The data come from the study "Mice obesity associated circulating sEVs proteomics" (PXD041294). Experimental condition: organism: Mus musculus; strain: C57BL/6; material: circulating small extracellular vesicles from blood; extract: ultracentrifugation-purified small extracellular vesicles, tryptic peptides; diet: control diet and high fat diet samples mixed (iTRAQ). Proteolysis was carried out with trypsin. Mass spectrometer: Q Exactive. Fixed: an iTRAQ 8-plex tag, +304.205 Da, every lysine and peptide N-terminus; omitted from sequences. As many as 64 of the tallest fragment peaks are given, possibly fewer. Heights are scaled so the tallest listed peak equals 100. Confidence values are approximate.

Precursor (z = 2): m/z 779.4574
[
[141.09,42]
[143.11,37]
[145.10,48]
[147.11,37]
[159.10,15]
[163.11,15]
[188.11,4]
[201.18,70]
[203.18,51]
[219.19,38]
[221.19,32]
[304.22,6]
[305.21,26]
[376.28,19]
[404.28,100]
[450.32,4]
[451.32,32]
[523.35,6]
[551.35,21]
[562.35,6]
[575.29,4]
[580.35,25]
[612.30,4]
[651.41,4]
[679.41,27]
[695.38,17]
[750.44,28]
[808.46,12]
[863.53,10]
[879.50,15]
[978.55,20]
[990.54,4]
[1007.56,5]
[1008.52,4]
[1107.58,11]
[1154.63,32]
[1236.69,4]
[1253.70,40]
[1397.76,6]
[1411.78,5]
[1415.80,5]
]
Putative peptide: VFQALDEK, very strong, 99%
Calculated mass: 1556.9024 Da
Precursor mass error: -1.4 ppm
Cleavages seen: 7 of 7
Precursor neutral mass: 1556.900 Da
Order not shown by the fragments: none
Matched peaks: 305.21 cleaved tag; 376.28 a1; 404.28 b1; 451.32 y1; 523.35 a2; 551.35 b2; 562.35 y2-H2O; 580.35 y2; 651.41 a3; 679.41 b3; 695.38 y3; 750.44 b4; 808.46 y4; 863.53 b5; 879.50 y5; 978.55 b6; 990.54 y6-NH3; 1007.56 y6; 1107.58 b7; 1154.63 y7